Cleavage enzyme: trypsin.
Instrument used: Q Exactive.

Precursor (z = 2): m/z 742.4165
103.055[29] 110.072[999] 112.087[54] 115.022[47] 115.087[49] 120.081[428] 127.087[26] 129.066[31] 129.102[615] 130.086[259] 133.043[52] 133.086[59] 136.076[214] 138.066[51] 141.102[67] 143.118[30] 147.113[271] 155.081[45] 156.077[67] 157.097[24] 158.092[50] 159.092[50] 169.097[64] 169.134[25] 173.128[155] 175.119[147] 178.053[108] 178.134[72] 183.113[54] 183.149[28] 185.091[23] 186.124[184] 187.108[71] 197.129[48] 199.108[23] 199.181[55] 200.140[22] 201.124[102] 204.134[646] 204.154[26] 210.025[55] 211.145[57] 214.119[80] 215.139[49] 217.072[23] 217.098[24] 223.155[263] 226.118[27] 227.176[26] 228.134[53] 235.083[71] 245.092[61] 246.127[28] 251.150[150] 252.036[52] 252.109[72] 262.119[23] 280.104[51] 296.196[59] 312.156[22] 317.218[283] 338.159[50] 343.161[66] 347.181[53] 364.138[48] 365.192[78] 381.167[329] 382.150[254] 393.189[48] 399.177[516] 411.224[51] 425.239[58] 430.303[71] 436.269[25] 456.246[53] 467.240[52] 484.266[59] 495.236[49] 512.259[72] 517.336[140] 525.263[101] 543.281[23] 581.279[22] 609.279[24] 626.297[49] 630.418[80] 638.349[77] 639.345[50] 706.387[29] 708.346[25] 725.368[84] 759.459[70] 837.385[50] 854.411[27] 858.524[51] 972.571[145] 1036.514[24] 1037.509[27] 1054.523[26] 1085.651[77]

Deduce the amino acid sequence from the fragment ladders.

Precursor m/z 742.4165 at 2+ works out to 1482.818 Da neutral mass.

Start at 19.018 (water plus a proton) and follow the y series from the C-terminus:
y1 147.113: +128.095 = K
y2 204.134: +57.021 = G
y3 317.218: +113.084 = L/I
y4 430.303: +113.085 = L/I
y5 517.336: +87.033 = S
y6 630.418: +113.082 = L/I
y7 759.459: +129.041 = E
y8 858.524: +99.065 = V
y9 972.571: +114.047 = N
y10 1085.651: +113.080 = L/I
Gap between the last y ion and the whole peptide (MH+): 398.17 = a gap (residues unknown)

b ladder, read from the N-terminal end, beginning with a proton (1.007):
b2 262.119: +261.112 = tentatively F + N, order unknown
b3 399.177: +137.058 = H
b4 512.259: +113.082 = L/I
b5 626.297: +114.038 = N
b6 725.368: +99.071 = V
b7 854.411: +129.043 = E
b9 1054.523: +200.112 = tentatively L/I + S, or T + V, order unknown

So far the sequence reads [261.112]HLNVELSLLGK, with masses in place of the unread parts. Leu and Ile weigh the same, so both are written L.

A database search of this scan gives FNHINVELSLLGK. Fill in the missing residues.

FN weighs 261.111, for the gap of 261.112.
The whole peptide comes to 1482.819 Da, against 1482.818 measured.

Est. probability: 99%
Peaks accounted for: y1 = 147.113 | y2 = 204.134 | y3 = 317.218 | y4 = 430.303 | y5 = 517.336 | y6 = 630.418 | y7 = 759.459 | y8 = 858.524 | y9 = 972.571 | y10 = 1085.651 | b2 = 262.119 | b3 = 399.177 | b4 = 512.259 | b5 = 626.297 | b6 = 725.368 | b7 = 854.411 | b9 = 1054.523 | y1-H2O = 129.102 | y1-NH3 = 130.086 | y2-H2O = 186.124 | y2-NH3 = 187.108 | b2-NH3 = 245.092 | b3-H2O = 381.167 | b3-NH3 = 382.150 | b4-NH3 = 495.236 | b5-NH3 = 609.279 | b6-NH3 = 708.346 | b7-NH3 = 837.385 | b9-H2O = 1036.514 | b9-NH3 = 1037.509 | a4 = 484.266 | internal LS-CO = 173.128 | internal LS-H2O = 183.113 | internal LL-CO = 199.181 | internal IN-CO = 200.140 | internal LS = 201.124 | internal NV = 214.119 | internal HI-CO = 223.155 | internal LL = 227.176 | internal IN = 228.134 | internal HI = 251.150 | internal NH = 252.109 | internal NVE = 343.161 | internal NHI = 365.192 | internal INVE = 456.246 | Imm-H = 110.072 | Imm-F = 120.081